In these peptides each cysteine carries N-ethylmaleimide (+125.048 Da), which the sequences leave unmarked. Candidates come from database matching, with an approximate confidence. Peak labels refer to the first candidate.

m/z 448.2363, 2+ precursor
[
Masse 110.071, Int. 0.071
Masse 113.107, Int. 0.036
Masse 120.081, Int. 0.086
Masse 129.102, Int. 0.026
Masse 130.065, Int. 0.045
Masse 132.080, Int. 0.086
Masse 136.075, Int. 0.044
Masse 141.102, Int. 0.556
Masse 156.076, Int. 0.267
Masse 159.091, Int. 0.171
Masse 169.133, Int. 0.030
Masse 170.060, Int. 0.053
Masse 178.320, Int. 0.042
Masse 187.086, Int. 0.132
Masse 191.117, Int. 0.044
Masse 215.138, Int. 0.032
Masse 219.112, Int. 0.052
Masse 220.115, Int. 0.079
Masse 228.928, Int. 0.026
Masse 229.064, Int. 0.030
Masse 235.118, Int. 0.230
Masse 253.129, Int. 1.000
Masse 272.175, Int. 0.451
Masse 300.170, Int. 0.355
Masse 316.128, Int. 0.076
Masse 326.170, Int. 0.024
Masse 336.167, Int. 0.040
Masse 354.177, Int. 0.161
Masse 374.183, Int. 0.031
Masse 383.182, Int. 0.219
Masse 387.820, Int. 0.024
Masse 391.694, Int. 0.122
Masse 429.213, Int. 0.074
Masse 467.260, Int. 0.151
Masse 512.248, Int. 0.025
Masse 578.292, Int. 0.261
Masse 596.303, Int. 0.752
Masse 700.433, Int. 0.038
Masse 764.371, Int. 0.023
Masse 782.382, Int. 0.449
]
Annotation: 156.076 is y1 +H; 253.129 is y2 +P; 354.177 is y3 +T; 467.260 is y4 +I; 596.303 is y5 +E; 782.382 is y6 +W; 391.694 is y6++; 300.170 is b2 +IW; 429.213 is b3 +E; 235.118 is y2-H2O; 336.167 is y3-H2O; 578.292 is y5-H2O; 764.371 is y6-H2O; 272.175 is a2; 215.138 is IT internal; 316.128 is WE internal; 110.071 is immonium H; 159.091 is immonium W
Top candidate: IWEITPH - near certain, 99%
Theoretical neutral mass: 894.4600 Da; Precursor mass error: -2.1 ppm; Intensity explained: 73%; Measured neutral mass: 894.458 Da; Specificity: one end was not made by the enzyme; Order not shown by the fragments: none

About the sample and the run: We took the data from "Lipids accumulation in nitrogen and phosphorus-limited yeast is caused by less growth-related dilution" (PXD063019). Organisms in this study: Yarrowia lipolytica and Rhodotorula toruloides. Recorded for this sample: strain: IFO0880; material: cells; method: label-free data-dependent acquisition, Orbitrap Fusion Lumos. Digestion enzyme: trypsin. Which fragmentation method? HCD.